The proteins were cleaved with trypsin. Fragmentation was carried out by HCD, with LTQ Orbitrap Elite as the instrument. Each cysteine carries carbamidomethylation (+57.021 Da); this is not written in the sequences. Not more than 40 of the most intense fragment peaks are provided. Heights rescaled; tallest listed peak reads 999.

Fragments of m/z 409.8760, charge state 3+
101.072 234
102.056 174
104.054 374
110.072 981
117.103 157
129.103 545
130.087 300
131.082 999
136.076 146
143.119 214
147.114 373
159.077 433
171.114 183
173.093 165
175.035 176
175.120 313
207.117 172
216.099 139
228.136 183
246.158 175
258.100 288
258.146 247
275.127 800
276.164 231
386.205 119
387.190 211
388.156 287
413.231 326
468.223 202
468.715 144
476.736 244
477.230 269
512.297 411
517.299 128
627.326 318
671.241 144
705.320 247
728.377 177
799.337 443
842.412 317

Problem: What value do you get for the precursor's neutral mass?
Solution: 1226.606 Da, obtained as 3 × (m/z − 1.00728).

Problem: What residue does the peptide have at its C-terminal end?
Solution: It is arginine (R).

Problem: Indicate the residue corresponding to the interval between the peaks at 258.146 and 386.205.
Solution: The difference is 128.059, which corresponds to glutamine (Q), residue mass 128.059.

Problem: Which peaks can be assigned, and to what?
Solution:
- 101.072: Imm-Q
- 110.072: Imm-H
- 131.082: a2
- 143.119: internal-AV-CO
- 159.077: b2
- 171.114: internal-AV
- 175.120: y1
- 207.117: y3^2
- 216.099: internal-NT
- 228.136: internal-VQ
- 258.146: b3
- 276.164: y2
- 386.205: b4
- 413.231: y3
- 468.223: b9-NH3^2
- 476.736: b9^2
- 477.230: y8-NH3^2
- 512.297: y4
- 627.326: y5
- 728.377: y6
- 842.412: y7

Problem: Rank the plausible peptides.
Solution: SAVQNTDVHTR (99%)

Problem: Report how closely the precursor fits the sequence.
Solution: Using the theoretical m/z of 409.8741, one obtains an error of +4.7 ppm.

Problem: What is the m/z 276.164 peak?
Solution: Peak at m/z 276.164, assigned y2: the last 2 residues (TR), charge 1+.